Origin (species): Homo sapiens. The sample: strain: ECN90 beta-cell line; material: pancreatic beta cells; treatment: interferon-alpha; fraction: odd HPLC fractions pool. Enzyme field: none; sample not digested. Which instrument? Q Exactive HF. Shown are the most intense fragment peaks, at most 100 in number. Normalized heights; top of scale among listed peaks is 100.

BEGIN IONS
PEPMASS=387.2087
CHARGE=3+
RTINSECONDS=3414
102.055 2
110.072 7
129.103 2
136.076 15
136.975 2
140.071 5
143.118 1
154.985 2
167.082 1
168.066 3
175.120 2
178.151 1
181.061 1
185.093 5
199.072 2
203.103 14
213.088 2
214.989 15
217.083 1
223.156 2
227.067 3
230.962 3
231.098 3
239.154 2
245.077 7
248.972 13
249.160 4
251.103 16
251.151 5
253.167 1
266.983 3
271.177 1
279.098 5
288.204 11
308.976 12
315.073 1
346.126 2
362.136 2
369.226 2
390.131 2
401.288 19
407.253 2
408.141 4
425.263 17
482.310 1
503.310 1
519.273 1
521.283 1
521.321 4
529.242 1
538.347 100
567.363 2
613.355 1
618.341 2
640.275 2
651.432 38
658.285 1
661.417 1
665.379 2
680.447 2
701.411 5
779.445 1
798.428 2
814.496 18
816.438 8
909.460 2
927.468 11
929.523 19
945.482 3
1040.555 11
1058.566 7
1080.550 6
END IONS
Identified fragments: 102.055 [immonium E] | 110.072 [immonium H] | 136.076 [immonium Y] | 203.103 [a2] | 213.088 [b2-H2O] | 217.083 [int ED-CO] | 223.156 [int IH-CO] | 227.067 [int ED-H2O] | 231.098 [b2] | 245.077 [int ED] | 251.103 [int DY-CO] | 251.151 [int IH] | 271.177 [y2-NH3] | 279.098 [int DY] | 288.204 [y2] | 346.126 [b3] | 390.131 [int EDY-H2O] | 401.288 [y3] | 407.253 [int HIR] | 408.141 [int EDY] | 521.321 [y4-NH3] | 529.242 [int DYIH] | 538.347 [y4] | 651.432 [y5] | 814.496 [y6] | 929.523 [y7] | 1040.555 [y8-H2O] | 1058.566 [y8]
Interpretation: TEDYIHIRI (good, 95%)
Elemental formula: C52H82N14O16 | Calculated mass: 1158.6033 Da | Intensity explained: 67% | Bonds covered: 7 of 8